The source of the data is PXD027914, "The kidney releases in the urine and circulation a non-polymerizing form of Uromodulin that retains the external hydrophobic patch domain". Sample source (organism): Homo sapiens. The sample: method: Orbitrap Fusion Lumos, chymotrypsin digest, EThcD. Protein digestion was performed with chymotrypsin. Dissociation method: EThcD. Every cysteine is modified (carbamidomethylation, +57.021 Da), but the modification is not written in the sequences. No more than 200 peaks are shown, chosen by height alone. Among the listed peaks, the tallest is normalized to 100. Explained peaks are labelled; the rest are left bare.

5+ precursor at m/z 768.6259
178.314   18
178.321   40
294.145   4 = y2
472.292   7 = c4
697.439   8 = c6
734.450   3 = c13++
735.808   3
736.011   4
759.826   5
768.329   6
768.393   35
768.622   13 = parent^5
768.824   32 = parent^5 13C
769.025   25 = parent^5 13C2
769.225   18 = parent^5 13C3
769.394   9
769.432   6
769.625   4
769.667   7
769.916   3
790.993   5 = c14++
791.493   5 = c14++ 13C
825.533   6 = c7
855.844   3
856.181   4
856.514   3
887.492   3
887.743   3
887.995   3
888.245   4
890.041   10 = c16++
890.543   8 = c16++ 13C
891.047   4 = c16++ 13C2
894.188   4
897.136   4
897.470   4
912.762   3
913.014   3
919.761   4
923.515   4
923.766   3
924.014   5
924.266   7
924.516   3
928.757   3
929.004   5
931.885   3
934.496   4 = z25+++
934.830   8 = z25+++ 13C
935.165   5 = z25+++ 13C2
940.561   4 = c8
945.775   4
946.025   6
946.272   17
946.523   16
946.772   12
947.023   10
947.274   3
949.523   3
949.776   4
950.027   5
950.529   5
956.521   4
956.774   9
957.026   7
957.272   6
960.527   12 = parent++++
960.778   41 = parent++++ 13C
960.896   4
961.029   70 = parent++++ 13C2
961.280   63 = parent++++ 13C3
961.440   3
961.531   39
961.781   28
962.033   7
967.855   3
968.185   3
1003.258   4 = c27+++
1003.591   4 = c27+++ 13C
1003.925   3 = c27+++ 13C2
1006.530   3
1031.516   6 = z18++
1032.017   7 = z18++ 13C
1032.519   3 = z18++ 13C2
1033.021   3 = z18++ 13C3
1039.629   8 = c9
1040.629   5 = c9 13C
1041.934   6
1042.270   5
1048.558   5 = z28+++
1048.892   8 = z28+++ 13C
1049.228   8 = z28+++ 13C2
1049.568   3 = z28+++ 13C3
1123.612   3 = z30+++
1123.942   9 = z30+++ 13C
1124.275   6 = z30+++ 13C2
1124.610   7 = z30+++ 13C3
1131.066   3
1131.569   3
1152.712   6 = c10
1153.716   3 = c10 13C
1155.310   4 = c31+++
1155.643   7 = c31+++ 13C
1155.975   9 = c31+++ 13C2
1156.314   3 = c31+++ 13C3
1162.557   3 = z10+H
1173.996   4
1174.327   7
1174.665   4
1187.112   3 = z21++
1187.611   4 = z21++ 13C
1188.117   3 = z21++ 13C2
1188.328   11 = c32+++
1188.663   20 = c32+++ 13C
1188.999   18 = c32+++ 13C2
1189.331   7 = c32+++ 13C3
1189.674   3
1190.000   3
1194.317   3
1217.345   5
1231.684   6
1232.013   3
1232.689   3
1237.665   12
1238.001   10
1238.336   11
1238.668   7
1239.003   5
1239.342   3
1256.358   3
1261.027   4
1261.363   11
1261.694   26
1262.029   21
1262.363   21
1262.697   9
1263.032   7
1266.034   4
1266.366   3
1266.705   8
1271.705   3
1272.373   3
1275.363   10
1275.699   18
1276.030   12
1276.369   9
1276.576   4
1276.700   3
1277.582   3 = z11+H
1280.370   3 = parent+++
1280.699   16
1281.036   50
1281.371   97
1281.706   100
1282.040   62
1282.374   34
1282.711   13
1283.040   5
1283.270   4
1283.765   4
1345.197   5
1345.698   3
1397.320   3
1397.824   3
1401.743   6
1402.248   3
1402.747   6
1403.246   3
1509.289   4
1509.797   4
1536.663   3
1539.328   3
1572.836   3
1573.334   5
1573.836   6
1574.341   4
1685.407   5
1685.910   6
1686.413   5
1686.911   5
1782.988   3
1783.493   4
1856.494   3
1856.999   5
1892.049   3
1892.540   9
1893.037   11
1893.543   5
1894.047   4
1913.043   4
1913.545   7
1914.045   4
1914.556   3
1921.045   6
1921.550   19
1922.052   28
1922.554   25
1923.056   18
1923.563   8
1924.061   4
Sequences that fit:
1. IFPPKPKDVLTITLTPKVTCVVVDISKDDPEVQF, probability 90%
Modified residues: only the fixed ones
Formula: C177H288N40O52S
Calculated monoisotopic mass: 3838.0842 Da
Precursor error: +2.3 ppm
Intensity explained: 29%
Cleavages seen: 12 of 33
Order not fixed by the main ion series: I1-P4, K5-P6, T11-T13, T15-P16, K17-K27, D28-E31, Q33-F34